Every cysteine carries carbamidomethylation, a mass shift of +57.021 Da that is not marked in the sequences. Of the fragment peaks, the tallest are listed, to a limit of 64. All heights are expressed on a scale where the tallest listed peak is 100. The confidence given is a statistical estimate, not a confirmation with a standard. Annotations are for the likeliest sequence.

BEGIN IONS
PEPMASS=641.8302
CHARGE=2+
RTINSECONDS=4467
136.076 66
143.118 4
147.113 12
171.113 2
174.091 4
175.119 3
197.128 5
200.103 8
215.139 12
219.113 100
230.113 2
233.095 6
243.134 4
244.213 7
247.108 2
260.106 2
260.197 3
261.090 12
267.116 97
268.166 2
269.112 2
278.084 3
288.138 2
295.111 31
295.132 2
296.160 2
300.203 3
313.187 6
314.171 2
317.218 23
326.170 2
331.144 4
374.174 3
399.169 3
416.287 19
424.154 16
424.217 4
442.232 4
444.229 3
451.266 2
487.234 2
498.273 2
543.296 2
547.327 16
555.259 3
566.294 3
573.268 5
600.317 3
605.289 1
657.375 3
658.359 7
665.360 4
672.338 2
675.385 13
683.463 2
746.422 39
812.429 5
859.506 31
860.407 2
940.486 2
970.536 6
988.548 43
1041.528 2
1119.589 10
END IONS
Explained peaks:
136.076,imm(Y)
143.118,int(GL-CO)
147.113,y1
171.113,int(GL)
200.103,int(AQ)
215.139,int(EL-CO)
233.095,int(ME-CO)
243.134,int(EL)
260.106,int(QM)
260.197,y2
261.090,int(ME)
267.116,a2
288.138,int(MVG)
295.111,b2
296.160,int(ELA-H2O)
313.187,int(LAQ)
314.171,int(ELA)
317.218,y3
331.144,int(AQM)
374.174,int(MEL)
416.287,y4
424.154,b3
442.232,int(ELAQ)
444.229,int(LAQM)
547.327,y5
658.359,y6-NH3
675.385,y6
746.422,y7
859.506,y8
970.536,y9-H2O
988.548,y9
1119.589,y10
Likeliest peptide: YMELAQMVGLK, 99%
Mods: none
Formula: C57H95N13O16S2
Monoisotopic mass: 1281.6461 Da
Share of listed intensity explained: 73%
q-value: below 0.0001
Measured neutral mass: 1281.646 Da

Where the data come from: The sample was obtained from Entamoeba histolytica HM-1:IMSS. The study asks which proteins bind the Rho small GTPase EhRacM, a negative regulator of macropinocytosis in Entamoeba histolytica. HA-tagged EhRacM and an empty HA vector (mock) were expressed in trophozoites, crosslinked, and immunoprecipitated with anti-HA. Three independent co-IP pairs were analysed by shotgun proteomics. The protein sample was treated with trypsin for digestion. Instrument | Orbitrap Fusion Lumos.